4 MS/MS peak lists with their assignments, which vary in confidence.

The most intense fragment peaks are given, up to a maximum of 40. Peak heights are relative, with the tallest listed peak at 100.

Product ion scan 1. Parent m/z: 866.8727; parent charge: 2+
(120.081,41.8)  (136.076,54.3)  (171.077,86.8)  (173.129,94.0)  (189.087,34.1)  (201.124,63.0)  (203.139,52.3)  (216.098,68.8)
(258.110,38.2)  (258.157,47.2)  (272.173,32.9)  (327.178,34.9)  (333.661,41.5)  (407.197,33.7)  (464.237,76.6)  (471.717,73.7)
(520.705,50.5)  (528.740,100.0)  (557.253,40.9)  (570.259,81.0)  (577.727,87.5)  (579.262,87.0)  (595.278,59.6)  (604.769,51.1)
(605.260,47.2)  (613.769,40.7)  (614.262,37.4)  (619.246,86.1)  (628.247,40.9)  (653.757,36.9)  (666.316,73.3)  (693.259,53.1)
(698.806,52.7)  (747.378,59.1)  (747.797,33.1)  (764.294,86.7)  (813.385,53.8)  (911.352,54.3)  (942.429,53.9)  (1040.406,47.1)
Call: TRS(ph)HMAFENTSTSIA
Estimated confidence: highly likely, 90%
Also possible: T(ph)RSHMAFENTSTSIA, less likely, 10%
The doubt is over which residue is modified.
PTMs: phosphorylation on S3; Share of listed intensity explained: 72%; Bonds covered: 8 of 14; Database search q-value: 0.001; Protein's organism: Neurospora crassa
Fragment ions (best match):
(120.081,41.8)[immonium F]  (136.076,54.3)[unknown]  (171.077,86.8)[internal TS-H2O]  (173.129,94.0)[internal SI-CO]  (189.087,34.1)[internal TS]  (201.124,63.0)[internal SI]  (203.139,52.3)[y2]  (216.098,68.8)[internal NT]
(258.110,38.2)[unknown]  (258.157,47.2)[b2]  (272.173,32.9)[unknown]  (327.178,34.9)[b3-H3PO4]  (333.661,41.5)[unknown]  (407.197,33.7)[b7-H3PO4++]  (464.237,76.6)[b4-H3PO4]  (471.717,73.7)[b8-H3PO4++]
(520.705,50.5)[b8++]  (528.740,100.0)[b9-H3PO4++]  (557.253,40.9)[unknown]  (570.259,81.0)[unknown]  (577.727,87.5)[b9++]  (579.262,87.0)[b10-H3PO4++]  (595.278,59.6)[b5-H3PO4]  (604.769,51.1)[unknown]
(605.260,47.2)[unknown]  (613.769,40.7)[unknown]  (614.262,37.4)[unknown]  (619.246,86.1)[b10-H2O++]  (628.247,40.9)[b10++]  (653.757,36.9)[unknown]  (666.316,73.3)[b6-H3PO4]  (693.259,53.1)[b5]
(698.806,52.7)[unknown]  (747.378,59.1)[unknown]  (747.797,33.1)[unknown]  (764.294,86.7)[b6]  (813.385,53.8)[b7-H3PO4]  (911.352,54.3)[b7]  (942.429,53.9)[b8-H3PO4]  (1040.406,47.1)[b8]

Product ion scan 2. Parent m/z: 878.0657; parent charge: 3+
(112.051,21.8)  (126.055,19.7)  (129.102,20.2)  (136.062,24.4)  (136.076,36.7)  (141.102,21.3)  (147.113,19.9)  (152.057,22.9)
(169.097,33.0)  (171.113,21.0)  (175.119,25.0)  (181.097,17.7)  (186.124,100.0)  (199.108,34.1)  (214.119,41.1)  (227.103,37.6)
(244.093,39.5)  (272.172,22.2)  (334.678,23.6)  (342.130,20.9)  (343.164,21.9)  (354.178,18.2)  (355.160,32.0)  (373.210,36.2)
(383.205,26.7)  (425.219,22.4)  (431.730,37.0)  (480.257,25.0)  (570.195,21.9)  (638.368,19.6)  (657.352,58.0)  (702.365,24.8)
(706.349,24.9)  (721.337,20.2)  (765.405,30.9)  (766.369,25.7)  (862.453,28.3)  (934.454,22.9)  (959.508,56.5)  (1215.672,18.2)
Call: QPTPTPT(ph)PEQPTNEVNVEESASAK picked at isotope +1
Estimated confidence: less likely, 15%
Also possible: QPTPT(ph)PTPEQPTNEVNVEESASAK picked at isotope +1, less likely, 10%; QPTPTPTPEQPT(ph)NEVNVEESASAK picked at isotope +1, less likely, 10%; QPT(ph)PTPTPEQPTNEVNVEESASAK picked at isotope +1, less likely, 10%; other, about even, 55%
The doubt is over which residue is modified.
Fragment ions (best match):
(112.051,21.8)[unknown]  (126.055,19.7)[unknown]  (129.102,20.2)[y1-H2O]  (136.062,24.4)[unknown]  (136.076,36.7)[unknown]  (141.102,21.3)[unknown]  (147.113,19.9)[y1]  (152.057,22.9)[unknown]
(169.097,33.0)[unknown]  (171.113,21.0)[unknown]  (175.119,25.0)[unknown]  (181.097,17.7)[unknown]  (186.124,100.0)[unknown]  (199.108,34.1)[unknown]  (214.119,41.1)[unknown]  (227.103,37.6)[unknown]
(244.093,39.5)[unknown]  (272.172,22.2)[unknown]  (334.678,23.6)[unknown]  (342.130,20.9)[unknown]  (343.164,21.9)[unknown]  (354.178,18.2)[unknown]  (355.160,32.0)[unknown]  (373.210,36.2)[unknown]
(383.205,26.7)[unknown]  (425.219,22.4)[unknown]  (431.730,37.0)[unknown]  (480.257,25.0)[unknown]  (570.195,21.9)[unknown]  (638.368,19.6)[unknown]  (657.352,58.0)[unknown]  (702.365,24.8)[unknown]
(706.349,24.9)[unknown]  (721.337,20.2)[y7]  (765.405,30.9)[unknown]  (766.369,25.7)[unknown]  (862.453,28.3)[unknown]  (934.454,22.9)[y9]  (959.508,56.5)[unknown]  (1215.672,18.2)[unknown]

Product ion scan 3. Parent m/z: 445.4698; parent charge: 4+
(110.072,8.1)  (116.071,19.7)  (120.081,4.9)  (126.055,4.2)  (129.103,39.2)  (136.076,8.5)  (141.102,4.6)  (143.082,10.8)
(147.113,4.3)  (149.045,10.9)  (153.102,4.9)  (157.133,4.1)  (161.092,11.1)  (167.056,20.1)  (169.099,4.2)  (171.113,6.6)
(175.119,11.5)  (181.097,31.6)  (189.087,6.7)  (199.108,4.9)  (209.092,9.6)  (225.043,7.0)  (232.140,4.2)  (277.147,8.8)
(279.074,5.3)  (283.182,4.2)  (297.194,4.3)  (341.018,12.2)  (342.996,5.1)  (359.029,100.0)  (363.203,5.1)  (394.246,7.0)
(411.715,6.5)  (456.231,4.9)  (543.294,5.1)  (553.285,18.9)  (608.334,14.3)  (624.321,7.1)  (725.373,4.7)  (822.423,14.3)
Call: STPT(ph)PPPAKPTAPSHGR
Estimated confidence: highly likely, 85%
Also possible: ST(ph)PTPPPAKPTAPSHGR, less likely, 10%
The doubt is over which residue is modified.
PTMs: phosphorylation on T4; Share of listed intensity explained: 29%; Bonds covered: 9 of 16; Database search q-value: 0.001; Protein's organism: Neurospora crassa
Fragment ions (best match):
(110.072,8.1)[immonium H]  (116.071,19.7)[unknown]  (120.081,4.9)[unknown]  (126.055,4.2)[unknown]  (129.103,39.2)[unknown]  (136.076,8.5)[unknown]  (141.102,4.6)[unknown]  (143.082,10.8)[unknown]
(147.113,4.3)[unknown]  (149.045,10.9)[unknown]  (153.102,4.9)[unknown]  (157.133,4.1)[unknown]  (161.092,11.1)[a2]  (167.056,20.1)[unknown]  (169.099,4.2)[unknown]  (171.113,6.6)[unknown]
(175.119,11.5)[y1]  (181.097,31.6)[unknown]  (189.087,6.7)[b2]  (199.108,4.9)[unknown]  (209.092,9.6)[unknown]  (225.043,7.0)[unknown]  (232.140,4.2)[y2]  (277.147,8.8)[y5++]
(279.074,5.3)[unknown]  (283.182,4.2)[unknown]  (297.194,4.3)[internal PAK]  (341.018,12.2)[unknown]  (342.996,5.1)[unknown]  (359.029,100.0)[unknown]  (363.203,5.1)[internal PPPA]  (394.246,7.0)[internal PPAK]
(411.715,6.5)[y8++]  (456.231,4.9)[y4]  (543.294,5.1)[unknown]  (553.285,18.9)[y5]  (608.334,14.3)[y12++]  (624.321,7.1)[y6]  (725.373,4.7)[y7]  (822.423,14.3)[y8]

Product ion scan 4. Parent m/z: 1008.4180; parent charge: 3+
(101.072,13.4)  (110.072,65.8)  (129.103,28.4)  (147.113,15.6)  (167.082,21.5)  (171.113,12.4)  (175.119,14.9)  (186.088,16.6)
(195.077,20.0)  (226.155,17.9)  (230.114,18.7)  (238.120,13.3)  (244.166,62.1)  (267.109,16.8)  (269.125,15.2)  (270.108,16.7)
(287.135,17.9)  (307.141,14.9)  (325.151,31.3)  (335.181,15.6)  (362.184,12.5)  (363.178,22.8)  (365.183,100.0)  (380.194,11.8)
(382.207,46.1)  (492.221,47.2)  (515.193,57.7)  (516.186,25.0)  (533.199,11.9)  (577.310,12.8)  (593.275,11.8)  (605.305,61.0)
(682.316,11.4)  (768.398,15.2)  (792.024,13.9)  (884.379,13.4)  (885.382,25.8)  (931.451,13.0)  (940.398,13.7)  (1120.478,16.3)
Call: QGTMDPGAHELPGSDTEDHYSDAISS(ph)PK picked at isotope +1
Estimated confidence: more likely than not, 75%
Also possible: QGTMDPGAHELPGSDTEDHYSDAIS(ph)SPK picked at isotope +1, less likely, 10%
The doubt is over which residue is modified.
Protein's organism: Neurospora crassa
Fragment ions (best match):
(101.072,13.4)[a1]  (110.072,65.8)[immonium H]  (129.103,28.4)[y1-H2O]  (147.113,15.6)[y1]  (167.082,21.5)[unknown]  (171.113,12.4)[unknown]  (175.119,14.9)[unknown]  (186.088,16.6)[b2]
(195.077,20.0)[unknown]  (226.155,17.9)[y2-H2O]  (230.114,18.7)[unknown]  (238.120,13.3)[unknown]  (244.166,62.1)[y2]  (267.109,16.8)[unknown]  (269.125,15.2)[b3-H2O]  (270.108,16.7)[b3-NH3]
(287.135,17.9)[b3]  (307.141,14.9)[unknown]  (325.151,31.3)[unknown]  (335.181,15.6)[unknown]  (362.184,12.5)[internal HEL-H2O]  (363.178,22.8)[internal PGAH]  (365.183,100.0)[unknown]  (380.194,11.8)[internal HEL]
(382.207,46.1)[unknown]  (492.221,47.2)[internal PGAHE]  (515.193,57.7)[b5-H2O]  (516.186,25.0)[unknown]  (533.199,11.9)[b5]  (577.310,12.8)[unknown]  (593.275,11.8)[y5-H2O]  (605.305,61.0)[internal PGAHEL]
(682.316,11.4)[y6]  (768.398,15.2)[unknown]  (792.024,13.9)[unknown]  (884.379,13.4)[y8]  (885.382,25.8)[y8 M+1]  (931.451,13.0)[unknown]  (940.398,13.7)[unknown]  (1120.478,16.3)[b11-NH3]

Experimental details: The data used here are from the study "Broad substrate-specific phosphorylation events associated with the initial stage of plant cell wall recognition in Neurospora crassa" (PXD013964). Sample: Neurospora crassa. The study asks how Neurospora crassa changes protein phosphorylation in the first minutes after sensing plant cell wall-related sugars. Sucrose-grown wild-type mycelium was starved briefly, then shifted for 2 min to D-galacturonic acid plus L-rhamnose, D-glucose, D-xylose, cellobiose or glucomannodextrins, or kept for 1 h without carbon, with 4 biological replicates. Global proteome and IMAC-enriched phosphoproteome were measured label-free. Digestion: trypsin. These spectra were measured on Q Exactive.